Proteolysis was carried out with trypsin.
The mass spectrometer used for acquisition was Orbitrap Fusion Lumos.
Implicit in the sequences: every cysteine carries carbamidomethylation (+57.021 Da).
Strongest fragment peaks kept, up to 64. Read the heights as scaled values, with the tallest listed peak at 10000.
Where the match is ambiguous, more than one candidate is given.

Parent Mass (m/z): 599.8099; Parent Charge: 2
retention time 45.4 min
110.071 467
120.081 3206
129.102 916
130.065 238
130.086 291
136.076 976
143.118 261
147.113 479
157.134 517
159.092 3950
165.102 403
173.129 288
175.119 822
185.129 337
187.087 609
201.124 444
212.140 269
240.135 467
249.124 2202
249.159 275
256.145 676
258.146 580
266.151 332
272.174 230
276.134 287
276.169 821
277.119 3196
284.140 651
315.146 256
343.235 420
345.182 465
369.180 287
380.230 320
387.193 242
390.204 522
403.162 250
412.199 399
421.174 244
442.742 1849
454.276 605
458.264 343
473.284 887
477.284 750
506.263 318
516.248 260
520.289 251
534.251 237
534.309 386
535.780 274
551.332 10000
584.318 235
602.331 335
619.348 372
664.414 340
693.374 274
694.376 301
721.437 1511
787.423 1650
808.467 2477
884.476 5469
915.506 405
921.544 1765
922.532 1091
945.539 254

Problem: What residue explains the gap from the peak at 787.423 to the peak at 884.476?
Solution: The step is 97.053; proline (P) has residue mass 97.053 and matches it.

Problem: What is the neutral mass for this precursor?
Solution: The m/z less the proton mass (1.00728), all multiplied by 2, is 1197.605 Da.

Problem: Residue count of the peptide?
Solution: A total of 10 residues.

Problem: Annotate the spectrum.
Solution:
175.119 → y1
473.284 → y4
787.423 → y6
884.476 → y7
442.742 → y7(2+)
535.780 → y8(2+)
315.146 → b3
412.199 → b4
584.318 → y5-NH3
159.092 → Imm-W

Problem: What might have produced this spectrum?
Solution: GAWPWQAQVR
Match confidence: high
Next best: none close

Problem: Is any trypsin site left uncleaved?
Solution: Missed cleavages: none.